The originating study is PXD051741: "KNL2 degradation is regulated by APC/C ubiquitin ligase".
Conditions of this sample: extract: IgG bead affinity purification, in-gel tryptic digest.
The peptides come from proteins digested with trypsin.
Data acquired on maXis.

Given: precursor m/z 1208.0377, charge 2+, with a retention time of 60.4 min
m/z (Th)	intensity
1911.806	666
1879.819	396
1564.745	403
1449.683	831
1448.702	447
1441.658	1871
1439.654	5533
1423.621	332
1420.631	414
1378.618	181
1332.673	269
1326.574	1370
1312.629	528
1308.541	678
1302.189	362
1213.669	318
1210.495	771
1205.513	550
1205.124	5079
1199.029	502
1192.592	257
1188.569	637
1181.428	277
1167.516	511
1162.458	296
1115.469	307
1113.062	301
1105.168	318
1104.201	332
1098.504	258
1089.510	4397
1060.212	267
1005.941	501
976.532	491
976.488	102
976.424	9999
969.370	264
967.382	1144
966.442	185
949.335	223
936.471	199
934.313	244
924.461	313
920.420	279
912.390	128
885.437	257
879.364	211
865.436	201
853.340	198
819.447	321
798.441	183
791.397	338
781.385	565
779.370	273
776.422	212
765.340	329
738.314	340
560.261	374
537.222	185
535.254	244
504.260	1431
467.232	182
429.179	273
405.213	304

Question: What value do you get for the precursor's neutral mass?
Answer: 2414.061 Da, found by subtracting 1.00728 from the m/z and multiplying the difference by 2.

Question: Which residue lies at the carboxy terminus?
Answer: Arginine (R)

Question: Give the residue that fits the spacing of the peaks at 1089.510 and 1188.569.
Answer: Gap 99.059: valine (V), residue mass 99.068.

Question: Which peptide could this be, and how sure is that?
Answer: YLQMSDDNPYVIPDMEPTMR
ID confidence: 99%

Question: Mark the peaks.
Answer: 504.260: y_4, 879.364: y_7 +DME, 976.424: y_8 +P, 1089.510: y_9 +I, 1188.569: y_10 +V, 1448.702: y_12 +PY, 1879.819: y_16, 1005.941: y_17++ +M, 405.213: b_3 +YLQ, 738.314: b_6 +MSD, 853.340: b_7 +D, 967.382: b_8 +N, 1326.574: b_11 +PYV, 1439.654: b_12 +I, 1911.806: b_16, 1308.541: b_11-H2O, 1199.029: p-H2O++